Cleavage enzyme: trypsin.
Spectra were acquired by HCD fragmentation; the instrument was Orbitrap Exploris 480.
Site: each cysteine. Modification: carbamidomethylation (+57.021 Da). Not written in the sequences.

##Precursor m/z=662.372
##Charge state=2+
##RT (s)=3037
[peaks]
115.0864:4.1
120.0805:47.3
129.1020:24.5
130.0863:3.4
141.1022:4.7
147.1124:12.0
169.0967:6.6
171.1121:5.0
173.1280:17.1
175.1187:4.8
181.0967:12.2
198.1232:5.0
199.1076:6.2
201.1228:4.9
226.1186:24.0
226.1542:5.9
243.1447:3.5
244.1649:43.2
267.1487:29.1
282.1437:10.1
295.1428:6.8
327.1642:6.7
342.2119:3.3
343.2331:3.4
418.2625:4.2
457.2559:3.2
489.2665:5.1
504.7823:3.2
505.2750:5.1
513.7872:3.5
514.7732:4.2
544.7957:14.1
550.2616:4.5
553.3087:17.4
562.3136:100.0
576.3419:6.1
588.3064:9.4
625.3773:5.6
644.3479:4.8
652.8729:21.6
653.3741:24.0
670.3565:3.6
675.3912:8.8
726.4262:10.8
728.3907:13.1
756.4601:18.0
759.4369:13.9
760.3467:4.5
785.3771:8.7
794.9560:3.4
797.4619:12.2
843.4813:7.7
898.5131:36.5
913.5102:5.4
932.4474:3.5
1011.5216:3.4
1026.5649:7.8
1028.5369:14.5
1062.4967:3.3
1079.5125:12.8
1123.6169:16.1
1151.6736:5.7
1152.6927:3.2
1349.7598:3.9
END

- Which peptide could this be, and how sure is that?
  * SLPQTATSHLLR [firm]

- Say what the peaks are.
  562.3136: y10^2
898.5131: y8
553.3087: y10-18^2
173.1280: a2
1123.6169: y10
797.4619: y7
726.4262: y6
1026.5649: y9
327.1642: PQT internal
625.3773: y5
505.2750: y9-17^2
201.1228: b2
175.1187: y1
513.7872: y9^2
504.7823: y9-18^2
Likely also present: FFDNDVNKVPK (2+, m/z 661.84): y1 147.1124, y2 244.1649, b2 295.1428, y3 343.2331, y8 913.5102, y9 1028.5369, b9 1079.5125